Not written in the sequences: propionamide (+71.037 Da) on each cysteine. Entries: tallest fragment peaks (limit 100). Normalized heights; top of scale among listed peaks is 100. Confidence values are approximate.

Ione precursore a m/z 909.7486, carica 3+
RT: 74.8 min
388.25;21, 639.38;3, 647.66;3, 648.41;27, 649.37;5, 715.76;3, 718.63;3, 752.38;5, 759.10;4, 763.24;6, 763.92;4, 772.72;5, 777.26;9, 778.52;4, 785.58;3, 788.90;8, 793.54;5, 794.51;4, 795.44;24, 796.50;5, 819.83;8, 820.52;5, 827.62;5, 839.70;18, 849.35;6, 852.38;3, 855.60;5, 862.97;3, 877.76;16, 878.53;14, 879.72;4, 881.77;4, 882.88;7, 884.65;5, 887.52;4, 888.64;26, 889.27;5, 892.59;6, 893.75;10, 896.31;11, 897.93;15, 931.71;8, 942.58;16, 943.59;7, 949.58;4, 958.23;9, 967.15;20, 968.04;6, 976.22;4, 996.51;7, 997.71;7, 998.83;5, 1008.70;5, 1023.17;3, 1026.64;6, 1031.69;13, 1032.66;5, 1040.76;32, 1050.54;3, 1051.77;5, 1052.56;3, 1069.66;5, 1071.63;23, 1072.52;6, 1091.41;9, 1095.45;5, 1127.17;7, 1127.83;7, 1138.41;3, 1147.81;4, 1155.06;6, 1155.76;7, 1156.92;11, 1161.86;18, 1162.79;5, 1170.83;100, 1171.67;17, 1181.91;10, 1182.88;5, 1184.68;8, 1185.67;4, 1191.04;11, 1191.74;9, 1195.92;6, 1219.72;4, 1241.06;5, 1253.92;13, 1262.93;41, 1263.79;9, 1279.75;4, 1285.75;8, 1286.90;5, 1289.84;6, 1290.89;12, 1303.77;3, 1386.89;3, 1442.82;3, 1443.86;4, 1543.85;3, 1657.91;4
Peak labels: 388.25 y4, 795.44 y7 +FPY, 942.58 y8 +M[Oxidation], 1071.63 y9 +E, 1184.68 y10 +L, 1285.75 y11 +T, 976.22 y16^2, 1091.41 y18^2 +TE, 1155.06 y19^2 +Q, 1191.04 y20^2 +A, 777.26 b7, 1279.75 b11, 1442.82 b12 +Y, 1543.85 b13 +T, 893.75 b15^2 +LE, 1170.83 b19^2, 1262.93 b21^2 +PS, 1181.91 y20-H2O^2, 887.52 b8-H2O, 958.23 b16-H2O^2, 1161.86 b19-H2O^2, 648.41 y6 or b6, 967.15 b16^2 or y16-H2O^2, 1031.69 b17-H2O^2 or y17-H2O^2, 1040.76 y17^2 or b17^2, 796.50 y7 M+1, 943.59 y8 M+1, 1072.52 y9 M+1, 1185.67 y10 M+1, 1286.90 y11 M+1, 1443.86 b12 M+1
Putative peptide: MDTAQTEKPNYYTLEM[Oxidation]FPYPSGK (confidence 99%)
Mods: oxidation on M16; Error: -0.2 ppm; Matched intensity: 51%; Bond coverage: 12 of 22; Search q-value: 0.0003; From protein: Leucine--tRNA ligase (leuS, Q182K8); Protein positions: 25-47; Species: Clostridioides difficile

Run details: The sample analysed here came from Clostridioides difficile 630. Sample details: strain: 630Δerm; material: cells; extract: cytosolic protein fraction; medium: brain heart infusion (BHI) complex medium; time: late exponential phase; internal standard: 15N-labelled cells grown on 15N-CDCM. Enzyme used for proteolysis: trypsin. Acquired on LTQ Orbitrap Velos with CID. Fragment tolerance: 0.5 m/z.